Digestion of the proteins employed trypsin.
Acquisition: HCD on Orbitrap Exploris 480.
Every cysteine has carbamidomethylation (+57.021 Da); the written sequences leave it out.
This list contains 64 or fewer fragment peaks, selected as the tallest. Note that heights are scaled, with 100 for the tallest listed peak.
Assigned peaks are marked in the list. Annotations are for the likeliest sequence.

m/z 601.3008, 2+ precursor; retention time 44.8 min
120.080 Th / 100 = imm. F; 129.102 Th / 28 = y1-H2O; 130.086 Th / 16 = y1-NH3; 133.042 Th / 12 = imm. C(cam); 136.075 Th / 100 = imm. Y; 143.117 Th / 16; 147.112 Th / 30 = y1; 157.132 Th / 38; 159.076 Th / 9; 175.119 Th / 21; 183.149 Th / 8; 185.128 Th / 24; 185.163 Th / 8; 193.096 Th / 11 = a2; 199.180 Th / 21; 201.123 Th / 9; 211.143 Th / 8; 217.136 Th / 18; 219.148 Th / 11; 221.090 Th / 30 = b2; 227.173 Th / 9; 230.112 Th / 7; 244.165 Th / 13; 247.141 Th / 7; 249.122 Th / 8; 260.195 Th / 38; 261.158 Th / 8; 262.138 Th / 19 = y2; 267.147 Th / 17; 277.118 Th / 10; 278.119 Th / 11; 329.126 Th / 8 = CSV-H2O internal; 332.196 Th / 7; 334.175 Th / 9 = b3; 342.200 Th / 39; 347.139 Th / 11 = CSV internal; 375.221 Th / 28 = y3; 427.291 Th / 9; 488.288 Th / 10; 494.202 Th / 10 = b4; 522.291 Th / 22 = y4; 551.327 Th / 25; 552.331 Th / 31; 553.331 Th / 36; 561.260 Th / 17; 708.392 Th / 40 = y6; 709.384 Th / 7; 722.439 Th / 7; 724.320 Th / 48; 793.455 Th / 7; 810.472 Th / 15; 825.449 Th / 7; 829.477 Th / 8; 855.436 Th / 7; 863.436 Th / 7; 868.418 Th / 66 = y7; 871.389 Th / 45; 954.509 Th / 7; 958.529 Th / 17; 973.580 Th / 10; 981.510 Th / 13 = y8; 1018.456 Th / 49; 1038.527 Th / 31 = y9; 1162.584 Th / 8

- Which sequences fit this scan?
  YGICSVFIDK
ID confidence: 99%